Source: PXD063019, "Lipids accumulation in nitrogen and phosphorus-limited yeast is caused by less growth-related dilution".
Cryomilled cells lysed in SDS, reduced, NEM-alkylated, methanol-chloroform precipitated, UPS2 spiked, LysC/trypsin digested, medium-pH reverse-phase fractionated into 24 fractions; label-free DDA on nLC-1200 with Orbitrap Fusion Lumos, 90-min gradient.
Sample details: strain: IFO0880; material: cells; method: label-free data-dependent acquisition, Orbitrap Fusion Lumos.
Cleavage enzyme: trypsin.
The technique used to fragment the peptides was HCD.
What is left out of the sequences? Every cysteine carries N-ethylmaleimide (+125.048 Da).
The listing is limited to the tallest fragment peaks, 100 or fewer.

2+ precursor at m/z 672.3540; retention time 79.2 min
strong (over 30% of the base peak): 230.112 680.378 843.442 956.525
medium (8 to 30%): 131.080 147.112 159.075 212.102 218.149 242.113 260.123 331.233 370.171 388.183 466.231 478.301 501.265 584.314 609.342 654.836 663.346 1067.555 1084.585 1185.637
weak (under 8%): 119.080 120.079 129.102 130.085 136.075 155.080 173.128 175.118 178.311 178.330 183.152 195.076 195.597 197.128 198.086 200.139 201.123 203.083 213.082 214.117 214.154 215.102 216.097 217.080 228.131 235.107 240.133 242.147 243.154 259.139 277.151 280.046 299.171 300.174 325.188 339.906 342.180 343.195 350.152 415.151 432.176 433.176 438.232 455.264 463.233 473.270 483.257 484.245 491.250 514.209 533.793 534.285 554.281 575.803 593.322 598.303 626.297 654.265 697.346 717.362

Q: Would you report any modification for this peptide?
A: No modifications to list.

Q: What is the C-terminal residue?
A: Lysine, i.e. K.

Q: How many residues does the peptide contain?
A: Length: 12 residues.

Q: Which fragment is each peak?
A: y1 (147.112) | y2 (218.149) | y3 (331.233) | y4 (478.301) | y5 (609.342) | y6 (680.378) | y7 (843.442) | y8 (956.525) | y9 (1084.585) | y10 (1185.637) | y10^2 (593.322) | b2 (159.075) | b3 (260.123) | b4 (388.183) | b5 (501.265) | y1-18 (129.102) | y1-17 (130.085) | y2-18 (200.139) | y2-17 (201.123) | y9-17 (1067.555) | y9-17^2 (534.285) | y10-18^2 (584.314) | b3-18 (242.113) | b4-18 (370.171) | b5-18 (483.257) | b5-17 (484.245) | b7-18 (717.362) | a2 (131.080) | a5 (473.270) | parent-18^2 (663.346) | AM internal (203.083) | TQ-18 internal (212.102) | QL-28 internal (214.154) | TQ internal (230.112) | YA internal (235.107) | QL internal (242.147) | LY internal (277.151) | TQL-18 internal (325.188) | TQL internal (343.195) | AMF internal (350.152) | AMFL internal (463.233) | imm F (120.079) | imm Y (136.075)

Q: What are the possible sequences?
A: SATQLYAMFLAK, firm

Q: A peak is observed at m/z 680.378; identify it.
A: You are looking at y6 at m/z 680.378, which corresponds to the last 6 residues (AMFLAK), charge 1+.